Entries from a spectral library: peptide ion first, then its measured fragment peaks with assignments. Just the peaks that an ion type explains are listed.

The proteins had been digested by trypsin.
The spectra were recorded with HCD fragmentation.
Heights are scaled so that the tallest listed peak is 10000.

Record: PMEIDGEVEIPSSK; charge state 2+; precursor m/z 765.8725
• {129.102, 721} = y(1)-H2O
• {147.112, 678} = y(1)
• {201.105, 4214} = a(2)
• {229.100, 3489} = b(2)
• {234.145, 967} = y(2)
• {261.092, 869} = ME internal
• {321.178, 850} = y(3)
• {358.142, 4766} = b(3)
• {400.218, 896} = y(4)-H2O
• {418.229, 10000} = y(4)
• {471.229, 1355} = b(4)
• {531.313, 1157} = y(5)
• {586.256, 948} = b(5)
• {643.282, 687} = b(6)
• {660.362, 731} = y(6)
• {759.425, 617} = y(7)
• {772.326, 695} = b(7)
• {871.395, 665} = b(8)
• {945.496, 1414} = y(9)
• {1000.437, 784} = b(9)
• {1060.522, 1918} = y(10)
• {1113.520, 420} = b(10)
• {1173.602, 1230} = y(11)
• {1302.654, 1365} = y(12)
• {1433.694, 605} = y(13)
Estimated probability: 99%

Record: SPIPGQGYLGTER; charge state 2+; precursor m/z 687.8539
• {112.087, 323} = immonium R-NH3
• {136.076, 1146} = immonium Y
• {155.081, 373} = PG internal
• {157.097, 1984} = a(2)
• {159.077, 341} = GT internal
• {175.119, 1039} = y(1)
• {185.092, 3594} = b(2)
• {280.166, 388} = b(3)-H2O
• {283.141, 596} = PGQ internal
• {298.176, 785} = b(3)
• {444.222, 385} = y(4)-H2O
• {462.230, 803} = y(4)
• {503.221, 325} = PGQGY internal
• {530.755, 611} = y(10)-NH3(2+)
• {539.269, 3020} = y(10)(2+)
• {575.319, 475} = y(5)
• {795.399, 1746} = y(7)
• {980.480, 1952} = y(9)
• {1060.505, 291} = y(10)-NH3
• {1077.531, 10000} = y(10)
• {1190.620, 447} = y(11)
Estimated probability: 99%